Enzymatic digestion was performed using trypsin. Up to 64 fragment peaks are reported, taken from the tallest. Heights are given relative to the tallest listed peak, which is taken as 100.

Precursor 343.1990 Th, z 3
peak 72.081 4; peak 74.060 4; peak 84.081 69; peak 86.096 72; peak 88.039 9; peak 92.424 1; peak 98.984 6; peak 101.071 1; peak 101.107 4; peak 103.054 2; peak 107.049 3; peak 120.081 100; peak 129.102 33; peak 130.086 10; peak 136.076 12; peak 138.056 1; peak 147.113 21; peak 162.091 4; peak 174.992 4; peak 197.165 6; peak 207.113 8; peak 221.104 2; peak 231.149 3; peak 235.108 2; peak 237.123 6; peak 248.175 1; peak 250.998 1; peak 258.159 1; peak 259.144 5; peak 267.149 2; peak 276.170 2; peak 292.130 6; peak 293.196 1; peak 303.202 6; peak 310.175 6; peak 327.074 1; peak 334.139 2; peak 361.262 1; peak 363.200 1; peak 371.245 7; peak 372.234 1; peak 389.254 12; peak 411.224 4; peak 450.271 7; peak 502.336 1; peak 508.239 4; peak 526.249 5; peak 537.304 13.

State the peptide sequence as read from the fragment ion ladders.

With m/z 343.1990 and charge 3+, the precursor has a neutral mass of 1026.575 Da.

Reading the y ions from the C-terminus, with water plus a proton (19.018) as the start:
y1 147.113: +128.095 = K
y2 310.175: +163.062 = Y
y3 411.224: +101.049 = T
y4 526.249: +115.025 = D
End of the y ladder to MH+: 501.33 = a gap, not read here

Here is the b series, read from the N-terminus and starting from a proton (1.007):
b2 276.170: +275.163 = a mass that would fit F + K
b3 389.254: +113.084 = L/I
b4 502.336: +113.082 = L/I

These steps get as far as (275.163 Da)LLDTYK, leaving the gaps open. L is written for L/I.

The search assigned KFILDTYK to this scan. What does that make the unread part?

275.163 Da is KF, whose residues add up to 275.163.
Total: 1026.575 Da calculated, 1026.575 Da from the precursor.

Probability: 0.99
Fragment ions: 147.113 (y1), 74.060 (y1^2), 310.175 (y2), 411.224 (y3), 526.249 (y4), 276.170 (b2), 389.254 (b3), 502.336 (b4), 129.102 (y1-H2O), 130.086 (y1-NH3), 508.239 (y4-H2O), 258.159 (b2-H2O), 259.144 (b2-NH3), 371.245 (b3-H2O), 101.107 (a1), 248.175 (a2), 361.262 (a3), 84.081 (imm. K-NH3), 86.096 (imm. L/I), 88.039 (imm. D), 120.081 (imm. F), 136.076 (imm. Y)